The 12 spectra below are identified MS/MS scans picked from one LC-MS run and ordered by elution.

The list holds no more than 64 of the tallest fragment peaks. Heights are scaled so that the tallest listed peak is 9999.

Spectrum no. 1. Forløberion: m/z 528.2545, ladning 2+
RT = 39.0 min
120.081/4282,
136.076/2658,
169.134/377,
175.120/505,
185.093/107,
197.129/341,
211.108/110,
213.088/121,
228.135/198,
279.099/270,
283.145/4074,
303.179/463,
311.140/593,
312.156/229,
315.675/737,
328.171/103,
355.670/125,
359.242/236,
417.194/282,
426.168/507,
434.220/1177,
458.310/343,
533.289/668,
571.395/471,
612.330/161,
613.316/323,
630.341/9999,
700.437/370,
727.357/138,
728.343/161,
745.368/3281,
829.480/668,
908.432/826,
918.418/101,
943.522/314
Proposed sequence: FYDPVMGAR
Chance of being right: 99%
Molecular formula: C48H70N12O13S
Marked peaks: 175.12: y1+ +R, 303.18: y3+ +GA, 434.22: y4+ +M, 533.29: y5+ +V, 630.34: y6+ +P, 315.68: y6++, 745.37: y7+ +D, 908.43: y8+ +Y, 311.14: b2+ +FY, 426.17: b3+ +D, 417.19: y4-NH3+, 613.32: y6-NH3+, 727.36: y7-H2O+, 728.34: y7-NH3+, 283.15: a2+, 169.13: internal PV-CO, 185.09: internal DP-CO, 197.13: internal PV, 213.09: internal DP, 279.10: internal YD, 312.16: internal DPV, 328.17: internal PVM, 120.08: immonium F, 136.08: immonium Y

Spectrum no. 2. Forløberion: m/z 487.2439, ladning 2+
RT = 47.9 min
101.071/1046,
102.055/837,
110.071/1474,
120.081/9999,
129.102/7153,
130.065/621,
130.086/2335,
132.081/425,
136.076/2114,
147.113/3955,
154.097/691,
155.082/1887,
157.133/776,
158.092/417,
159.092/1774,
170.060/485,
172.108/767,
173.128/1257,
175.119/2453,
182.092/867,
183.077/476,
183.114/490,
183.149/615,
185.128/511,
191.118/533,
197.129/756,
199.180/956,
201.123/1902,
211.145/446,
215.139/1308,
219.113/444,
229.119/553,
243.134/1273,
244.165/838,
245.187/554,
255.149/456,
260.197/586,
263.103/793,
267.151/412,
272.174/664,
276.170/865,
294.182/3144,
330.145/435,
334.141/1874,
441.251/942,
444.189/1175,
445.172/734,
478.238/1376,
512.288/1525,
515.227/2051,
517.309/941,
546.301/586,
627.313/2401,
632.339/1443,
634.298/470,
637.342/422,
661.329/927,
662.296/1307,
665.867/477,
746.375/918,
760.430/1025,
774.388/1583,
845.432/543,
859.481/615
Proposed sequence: QAFDAFFK
Chance of being right: 99%
Molecular formula: C48H64N10O12
Marked peaks: 147.11: y1+ +K, 294.18: y2+ +F, 441.25: y3+ +F, 512.29: y4+ +A, 627.31: y5+ +D, 774.39: y6+ +F, 845.43: y7+ +A, 129.10: y1-H2O+, 130.09: y1-NH3+, 276.17: y2-H2O+, 182.09: b2-H2O+, 183.08: b2-NH3+, 330.15: b3-NH3+, 444.19: b4-H2O+, 445.17: b4-NH3+, 515.23: b5-H2O+, 662.30: b6-H2O+, 101.07: a1+, 172.11: a2+, 478.24: p-H2O++, 191.12: internal AF-CO, 219.11: internal AF, 263.10: internal FD, 334.14: internal AFD, 120.08: immonium F

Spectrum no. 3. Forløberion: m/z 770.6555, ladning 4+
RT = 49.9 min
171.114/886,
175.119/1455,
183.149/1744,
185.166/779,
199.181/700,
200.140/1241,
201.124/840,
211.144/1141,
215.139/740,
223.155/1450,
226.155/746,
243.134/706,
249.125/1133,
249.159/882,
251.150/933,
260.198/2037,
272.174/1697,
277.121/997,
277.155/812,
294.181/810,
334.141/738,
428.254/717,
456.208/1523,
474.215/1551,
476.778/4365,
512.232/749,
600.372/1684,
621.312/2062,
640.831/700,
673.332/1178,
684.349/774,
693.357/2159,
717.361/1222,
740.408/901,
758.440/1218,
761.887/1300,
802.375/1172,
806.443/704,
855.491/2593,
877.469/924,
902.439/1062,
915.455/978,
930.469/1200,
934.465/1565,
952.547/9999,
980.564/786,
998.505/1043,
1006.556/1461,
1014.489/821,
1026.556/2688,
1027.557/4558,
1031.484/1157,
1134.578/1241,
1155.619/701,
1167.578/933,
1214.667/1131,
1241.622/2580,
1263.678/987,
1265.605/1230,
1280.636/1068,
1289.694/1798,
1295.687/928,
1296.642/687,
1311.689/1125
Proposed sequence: LGTSDPLTTQQAIEAKNPFDPPSAPKDLK
Chance of being right: 90%
Molecular formula: C136H219N35O46
Marked peaks: 260.20: y2+ +LK, 600.37: y5+ +PKD, 758.44: y7+ +SA, 855.49: y8+ +P, 428.25: y8++, 952.55: y9+ +P, 476.78: y9++, 1311.69: y12+ +PFD, 877.47: y16++, 171.11: b2+ +LG, 474.22: b5+ +TSD, 684.35: b7+ +PL, 456.21: b5-H2O+, 998.51: b19-NH3++, 1280.64: b25-NH3++

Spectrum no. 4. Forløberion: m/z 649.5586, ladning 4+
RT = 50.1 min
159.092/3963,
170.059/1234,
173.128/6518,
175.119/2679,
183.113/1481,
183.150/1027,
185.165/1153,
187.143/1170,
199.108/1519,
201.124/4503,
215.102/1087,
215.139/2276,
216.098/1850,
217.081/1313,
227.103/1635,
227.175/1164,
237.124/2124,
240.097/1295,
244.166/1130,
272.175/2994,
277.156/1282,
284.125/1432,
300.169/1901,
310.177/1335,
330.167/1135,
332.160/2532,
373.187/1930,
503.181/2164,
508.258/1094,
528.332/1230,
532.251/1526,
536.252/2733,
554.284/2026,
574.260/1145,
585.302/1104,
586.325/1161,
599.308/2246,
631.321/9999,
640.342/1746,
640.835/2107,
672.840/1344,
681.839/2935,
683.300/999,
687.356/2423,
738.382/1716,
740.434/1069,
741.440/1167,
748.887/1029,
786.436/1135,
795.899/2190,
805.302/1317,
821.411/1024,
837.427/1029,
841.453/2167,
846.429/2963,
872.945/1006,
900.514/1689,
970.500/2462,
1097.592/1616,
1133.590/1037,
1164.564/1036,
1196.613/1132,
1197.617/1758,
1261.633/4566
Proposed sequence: SSQPEM[Oxidation]EVTDLTPGHEYEFRVK
Chance of being right: 90%
Molecular formula: C112H171N29O40S
Marked peaks: 841.45: y6+, 970.50: y7+ +E, 554.28: y8++ +H, 1164.56: y9+ +G, 1261.63: y10+ +P, 631.32: y10++, 681.84: y11++ +T, 738.38: y12++ +L, 795.90: y13++ +D, 846.43: y14++ +T, 805.30: b7+, 672.84: y11-H2O++, 837.43: y14-H2O++, 330.17: internal EVT, 503.18: internal PEM[Oxidation]E

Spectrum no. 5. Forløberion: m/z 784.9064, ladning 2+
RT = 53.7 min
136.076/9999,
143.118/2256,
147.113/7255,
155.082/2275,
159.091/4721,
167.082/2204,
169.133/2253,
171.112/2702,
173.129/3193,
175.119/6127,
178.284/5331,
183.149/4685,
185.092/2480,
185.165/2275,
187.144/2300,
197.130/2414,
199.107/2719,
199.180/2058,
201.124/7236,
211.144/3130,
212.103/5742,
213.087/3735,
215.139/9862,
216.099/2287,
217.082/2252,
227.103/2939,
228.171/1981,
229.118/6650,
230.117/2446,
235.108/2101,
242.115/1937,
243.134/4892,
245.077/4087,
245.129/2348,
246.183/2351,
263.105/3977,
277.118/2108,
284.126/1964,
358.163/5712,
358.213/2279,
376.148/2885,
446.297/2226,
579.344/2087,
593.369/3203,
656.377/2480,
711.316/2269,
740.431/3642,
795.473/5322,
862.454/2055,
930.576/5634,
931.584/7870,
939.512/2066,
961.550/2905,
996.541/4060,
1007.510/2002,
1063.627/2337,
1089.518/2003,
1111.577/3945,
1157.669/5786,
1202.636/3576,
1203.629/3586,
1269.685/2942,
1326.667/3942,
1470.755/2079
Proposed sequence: LDTNEGAQFFSLVK
Chance of being right: 99%
Molecular formula: C71H109N17O23
Marked peaks: 147.11: y1+ +K, 246.18: y2+ +V, 446.30: y4+ +SL, 593.37: y5+ +F, 740.43: y6+ +F, 939.51: y8+ +AQ, 996.54: y9+ +G, 229.12: b2+ +LD, 228.17: y2-H2O+, 201.12: a2+

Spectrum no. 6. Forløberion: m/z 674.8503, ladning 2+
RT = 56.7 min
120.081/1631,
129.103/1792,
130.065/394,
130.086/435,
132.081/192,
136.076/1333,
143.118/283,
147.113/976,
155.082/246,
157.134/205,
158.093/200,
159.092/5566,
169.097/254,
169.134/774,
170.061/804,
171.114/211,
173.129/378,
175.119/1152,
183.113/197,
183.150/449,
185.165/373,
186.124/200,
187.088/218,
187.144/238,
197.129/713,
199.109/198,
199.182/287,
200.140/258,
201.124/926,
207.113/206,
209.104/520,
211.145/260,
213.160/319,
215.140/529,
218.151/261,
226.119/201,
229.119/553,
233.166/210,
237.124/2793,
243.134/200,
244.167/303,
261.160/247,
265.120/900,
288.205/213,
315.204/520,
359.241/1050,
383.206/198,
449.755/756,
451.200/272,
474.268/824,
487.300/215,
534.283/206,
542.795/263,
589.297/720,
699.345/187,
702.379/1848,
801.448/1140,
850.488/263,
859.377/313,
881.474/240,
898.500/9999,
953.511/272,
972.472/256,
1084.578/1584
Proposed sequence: TYWPVIDDALR
Chance of being right: 99%
Molecular formula: C63H93N15O18
Marked peaks: 175.12: y1+ +R, 288.21: y2+ +L, 359.24: y3+ +A, 474.27: y4+ +D, 589.30: y5+ +D, 702.38: y6+ +I, 801.45: y7+ +V, 898.50: y8+ +P, 449.76: y8++, 1084.58: y9+ +W, 542.80: y9++, 265.12: b2+ +TY, 451.20: b3+ +W, 158.09: y1-NH3+, 881.47: y8-NH3+, 534.28: y9-NH3++, 237.12: a2+, 169.13: internal PV-CO, 185.17: internal VI-CO, 197.13: internal PV, 201.12: internal ID-CO, 213.16: internal VI, 229.12: internal ID, 383.21: internal WPV, 136.08: immonium Y, 159.09: immonium W

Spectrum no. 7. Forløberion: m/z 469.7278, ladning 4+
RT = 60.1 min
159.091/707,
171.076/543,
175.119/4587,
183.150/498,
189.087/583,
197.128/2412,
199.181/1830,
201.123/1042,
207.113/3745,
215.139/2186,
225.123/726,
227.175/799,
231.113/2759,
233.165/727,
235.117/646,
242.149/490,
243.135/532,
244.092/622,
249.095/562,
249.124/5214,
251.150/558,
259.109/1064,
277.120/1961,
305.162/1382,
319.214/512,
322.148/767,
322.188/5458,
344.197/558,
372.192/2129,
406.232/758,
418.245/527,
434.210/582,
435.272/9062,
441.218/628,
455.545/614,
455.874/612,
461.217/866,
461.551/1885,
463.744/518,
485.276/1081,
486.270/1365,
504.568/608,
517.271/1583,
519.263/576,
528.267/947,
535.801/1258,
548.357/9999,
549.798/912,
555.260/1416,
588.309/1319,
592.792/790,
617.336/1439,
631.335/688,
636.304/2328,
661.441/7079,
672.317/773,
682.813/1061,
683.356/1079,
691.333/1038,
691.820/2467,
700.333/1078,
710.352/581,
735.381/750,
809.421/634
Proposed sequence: ELSFQSEEDKKNHER
Chance of being right: 99%
Molecular formula: C78H122N24O30
Marked peaks: 175.12: y1+ +R, 441.22: y3+ +HE, 555.26: y4+ +N, 683.36: y5+ +K, 406.23: y6++ +K, 463.74: y7++ +D, 528.27: y8++ +E, 592.79: y9++ +E, 636.30: y10++ +S, 700.33: y11++ +Q, 243.14: b2+ +EL, 519.26: y8-H2O++, 691.33: y11-H2O++, 691.82: y11-NH3++, 225.12: b2-H2O+, 215.14: a2+, 486.27: internal DKKN

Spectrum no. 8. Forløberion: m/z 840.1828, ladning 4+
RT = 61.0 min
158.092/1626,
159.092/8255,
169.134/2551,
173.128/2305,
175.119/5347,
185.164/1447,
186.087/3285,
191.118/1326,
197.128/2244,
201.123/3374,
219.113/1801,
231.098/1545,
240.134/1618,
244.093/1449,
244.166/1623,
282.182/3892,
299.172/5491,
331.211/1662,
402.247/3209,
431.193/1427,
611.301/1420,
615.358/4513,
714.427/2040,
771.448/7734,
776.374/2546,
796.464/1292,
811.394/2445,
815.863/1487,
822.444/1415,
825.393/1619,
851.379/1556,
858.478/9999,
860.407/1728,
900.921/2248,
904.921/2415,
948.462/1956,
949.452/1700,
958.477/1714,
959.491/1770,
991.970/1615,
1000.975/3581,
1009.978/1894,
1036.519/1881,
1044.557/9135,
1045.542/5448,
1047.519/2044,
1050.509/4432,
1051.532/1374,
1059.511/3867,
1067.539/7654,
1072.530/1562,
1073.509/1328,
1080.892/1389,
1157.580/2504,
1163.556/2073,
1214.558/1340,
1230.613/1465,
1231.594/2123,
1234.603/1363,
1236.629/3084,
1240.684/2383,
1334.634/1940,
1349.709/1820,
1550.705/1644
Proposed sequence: LSVAPSSTHGWIIGEHGDSSVPVWSGVNVAGVR
Chance of being right: 90%
Molecular formula: C149H229N43O46
Marked peaks: 175.12: y1+ +R, 331.21: y3+ +GV, 402.25: y4+ +A, 615.36: y6+ +NV, 714.43: y7+ +V, 771.45: y8+ +G, 858.48: y9+ +S, 1044.56: y10+ +W, 1240.68: y12+ +PV, 201.12: b2+ +LS, 1236.63: b12+, 1349.71: b13+ +I, 1009.98: b20++, 1059.51: b21++ +V, 1157.58: b23++ +PV, 158.09: y1-NH3+, 1230.61: y24-H2O++, 282.18: b3-H2O+, 1000.98: b20-H2O++, 1050.51: b21-H2O++, 173.13: a2+, 169.13: internal VP-CO, 197.13: internal VP, 159.09: immonium W

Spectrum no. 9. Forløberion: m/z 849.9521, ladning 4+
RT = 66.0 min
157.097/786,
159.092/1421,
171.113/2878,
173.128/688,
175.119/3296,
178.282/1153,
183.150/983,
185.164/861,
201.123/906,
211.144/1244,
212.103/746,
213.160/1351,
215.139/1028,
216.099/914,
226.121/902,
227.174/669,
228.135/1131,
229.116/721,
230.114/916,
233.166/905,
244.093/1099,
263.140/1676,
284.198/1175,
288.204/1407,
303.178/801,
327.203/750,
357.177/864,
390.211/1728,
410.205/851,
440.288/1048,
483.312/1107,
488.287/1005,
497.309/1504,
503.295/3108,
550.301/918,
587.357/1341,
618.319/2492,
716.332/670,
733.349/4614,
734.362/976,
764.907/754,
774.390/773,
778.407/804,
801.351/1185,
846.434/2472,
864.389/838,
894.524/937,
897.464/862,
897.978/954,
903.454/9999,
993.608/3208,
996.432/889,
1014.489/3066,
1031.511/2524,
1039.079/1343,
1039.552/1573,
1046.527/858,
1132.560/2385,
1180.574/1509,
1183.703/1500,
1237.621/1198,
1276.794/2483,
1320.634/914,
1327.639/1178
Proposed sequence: GIIPGIKVDKGVVPLMGSEGESTTQGLDDLSQR
Chance of being right: 90%
Molecular formula: C145H246N40O51S
Marked peaks: 175.12: y1+ +R, 303.18: y2+ +Q, 390.21: y3+ +S, 503.30: y4+ +L, 618.32: y5+ +D, 733.35: y6+ +D, 846.43: y7+ +L, 903.45: y8+ +G, 1031.51: y9+ +Q, 1132.56: y10+ +T, 1320.63: y12+ +ST, 171.11: b2+ +GI, 284.20: b3+ +I, 1276.79: b13+, 1039.08: b21++, 1014.49: y9-NH3+, 157.10: internal GV, 173.13: internal LS-CO, 183.15: internal IP-CO, 201.12: internal LS, 211.14: internal IP, 212.10: internal TQ-H2O, 216.10: internal SQ, 227.17: internal II, 229.12: internal LD, 230.11: internal TQ

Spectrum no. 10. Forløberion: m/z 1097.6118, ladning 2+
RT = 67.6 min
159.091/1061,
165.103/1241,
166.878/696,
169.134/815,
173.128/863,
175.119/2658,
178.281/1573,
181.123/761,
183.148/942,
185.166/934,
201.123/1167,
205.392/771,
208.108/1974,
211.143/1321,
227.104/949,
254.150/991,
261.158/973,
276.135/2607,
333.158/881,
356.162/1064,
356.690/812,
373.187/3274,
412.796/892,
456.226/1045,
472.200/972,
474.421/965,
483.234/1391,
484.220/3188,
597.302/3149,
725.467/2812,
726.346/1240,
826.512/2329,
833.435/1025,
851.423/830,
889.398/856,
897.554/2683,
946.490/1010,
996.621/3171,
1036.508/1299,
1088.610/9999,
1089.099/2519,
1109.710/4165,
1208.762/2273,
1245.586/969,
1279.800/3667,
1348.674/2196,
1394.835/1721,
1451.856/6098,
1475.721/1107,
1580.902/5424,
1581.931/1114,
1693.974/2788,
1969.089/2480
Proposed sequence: QPFQVEGDAIIVATPINILR
Chance of being right: 90%
Molecular formula: C100H164N26O29
Marked peaks: 175.12: y1+ +R, 725.47: y6+, 826.51: y7+ +T, 897.55: y8+ +A, 996.62: y9+ +V, 1109.71: y10+ +I, 1693.97: y16+, 1969.09: y18+ +FQ, 373.19: b3+ +QPF, 208.11: b2-H2O+, 356.16: b3-NH3+, 483.23: b4-H2O+, 484.22: b4-NH3+, 1088.61: p-H2O++, 1089.10: p-NH3++, 183.15: internal PI-CO, 211.14: internal PI, 276.14: internal FQ

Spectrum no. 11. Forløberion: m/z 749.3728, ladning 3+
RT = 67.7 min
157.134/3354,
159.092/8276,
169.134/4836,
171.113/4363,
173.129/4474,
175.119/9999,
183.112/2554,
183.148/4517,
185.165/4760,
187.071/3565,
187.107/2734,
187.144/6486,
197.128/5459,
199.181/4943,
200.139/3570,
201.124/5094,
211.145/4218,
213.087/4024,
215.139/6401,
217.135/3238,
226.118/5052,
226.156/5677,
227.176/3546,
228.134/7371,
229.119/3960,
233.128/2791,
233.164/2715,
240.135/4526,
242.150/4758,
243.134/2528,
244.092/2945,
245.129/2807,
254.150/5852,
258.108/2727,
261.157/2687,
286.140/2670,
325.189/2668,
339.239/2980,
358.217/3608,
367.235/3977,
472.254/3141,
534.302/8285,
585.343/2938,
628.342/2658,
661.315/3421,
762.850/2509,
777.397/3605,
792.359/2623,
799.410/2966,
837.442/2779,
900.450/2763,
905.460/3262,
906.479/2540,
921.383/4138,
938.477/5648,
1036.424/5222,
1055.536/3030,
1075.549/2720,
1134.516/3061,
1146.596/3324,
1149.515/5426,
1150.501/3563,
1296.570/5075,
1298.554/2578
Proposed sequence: GPVLLQDVQFLDEMSHFDR
Chance of being right: 99%
Molecular formula: C100H152N26O31S
Marked peaks: 175.12: y1+ +R, 661.32: y5+, 792.36: y6+ +M, 921.38: y7+ +E, 1036.42: y8+ +D, 1149.52: y9+ +L, 1296.57: y10+ +F, 254.15: b3+ +GPV, 367.24: b4+ +L, 905.46: b16++, 226.16: a3+, 339.24: a4+

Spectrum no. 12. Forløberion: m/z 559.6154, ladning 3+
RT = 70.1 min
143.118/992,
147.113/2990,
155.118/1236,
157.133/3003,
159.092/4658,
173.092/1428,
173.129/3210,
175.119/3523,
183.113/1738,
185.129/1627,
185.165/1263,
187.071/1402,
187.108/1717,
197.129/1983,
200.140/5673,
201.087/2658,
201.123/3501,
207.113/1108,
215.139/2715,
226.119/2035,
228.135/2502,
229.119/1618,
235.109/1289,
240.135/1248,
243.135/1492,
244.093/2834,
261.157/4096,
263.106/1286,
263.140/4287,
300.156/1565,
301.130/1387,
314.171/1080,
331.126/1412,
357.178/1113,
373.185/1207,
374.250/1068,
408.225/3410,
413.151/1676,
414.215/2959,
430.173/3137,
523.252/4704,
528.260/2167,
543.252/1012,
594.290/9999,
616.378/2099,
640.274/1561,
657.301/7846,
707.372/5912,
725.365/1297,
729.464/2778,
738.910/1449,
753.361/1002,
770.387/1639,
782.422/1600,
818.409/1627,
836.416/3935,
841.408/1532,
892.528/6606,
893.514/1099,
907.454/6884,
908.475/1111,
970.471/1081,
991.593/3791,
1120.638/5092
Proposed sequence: NLWNEIAELADFNK
Chance of being right: 99%
Molecular formula: C76H113N19O24
Marked peaks: 147.11: y1+ +K, 261.16: y2+ +N, 408.23: y3+ +F, 523.25: y4+ +D, 594.29: y5+ +A, 707.37: y6+ +L, 836.42: y7+ +E, 907.45: y8+ +A, 228.14: b2+ +NL, 414.22: b3+ +W, 528.26: b4+ +N, 657.30: b5+ +E, 770.39: b6+ +I, 970.47: b8+ +AE, 818.41: y7-H2O+, 640.27: b5-NH3+, 753.36: b6-NH3+, 200.14: a2+, 157.13: internal IA-CO, 173.09: internal AE-CO, 185.13: internal IA, 187.07: internal AD, 201.09: internal AE, 215.14: internal EI-CO, 235.11: internal DF-CO, 243.14: internal EI, 244.09: internal NE, 263.11: internal DF, 300.16: internal LAD, 301.13: internal WN, 314.17: internal EIA, 357.18: internal NEI, 430.17: internal WNE, 159.09: immonium W
Apparently also in the isolation window: LSGADIEVYLLEKAR [z=3] - 175.12: y1+, 201.12: b2+, 374.25: y3+, 616.38: y5+, 729.46: y6+, 892.53: y7+, 991.59: y8+, 1120.64: y9+

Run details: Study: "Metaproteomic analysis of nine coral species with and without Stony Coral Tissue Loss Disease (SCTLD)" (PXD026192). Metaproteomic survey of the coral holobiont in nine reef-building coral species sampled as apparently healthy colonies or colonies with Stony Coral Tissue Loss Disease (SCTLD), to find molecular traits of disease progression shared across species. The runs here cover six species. Sample conditions: organism: Pseudodiploria strigosa; material: coral nubbin (tissue with skeleton). The digest was prepared with trypsin. The instrument was Orbitrap Fusion Lumos.